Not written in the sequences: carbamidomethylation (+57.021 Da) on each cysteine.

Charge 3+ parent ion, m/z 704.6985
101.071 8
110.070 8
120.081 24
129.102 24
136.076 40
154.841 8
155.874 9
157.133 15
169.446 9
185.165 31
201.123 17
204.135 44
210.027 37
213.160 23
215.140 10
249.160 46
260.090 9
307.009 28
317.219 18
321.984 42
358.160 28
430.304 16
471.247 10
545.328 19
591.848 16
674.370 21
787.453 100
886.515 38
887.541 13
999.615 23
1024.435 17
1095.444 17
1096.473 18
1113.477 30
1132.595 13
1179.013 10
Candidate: DGSTIHDTQSALVLEDLIGK (0.90)
Matched intensity: 59%; Bonds covered: 9 of 19; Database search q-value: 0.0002; Stretches of unproven order: D1-S3, T4-A11, G19-K20
Ion assignments: 787.453: y7; 204.135: y2; 886.515: y8; 185.165: internal LV-28; 1113.477: b11; 358.160: internal LED; 129.102: y1-18; 999.615: y9; 213.160: internal LV; 674.370: y6; 545.328: y5; 1096.473: b11-17; 317.219: y3; 1024.435: b10-18; 430.304: y4; 215.140: internal TI; 471.247: internal LEDL; 260.090: b3; 101.071: imm. Q; 110.070: imm. H

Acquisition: The digesting enzyme was trypsin. Data were collected on Orbitrap Fusion. Fragment m/z values are singly charged equivalents where a charge could be assigned, and as recorded otherwise.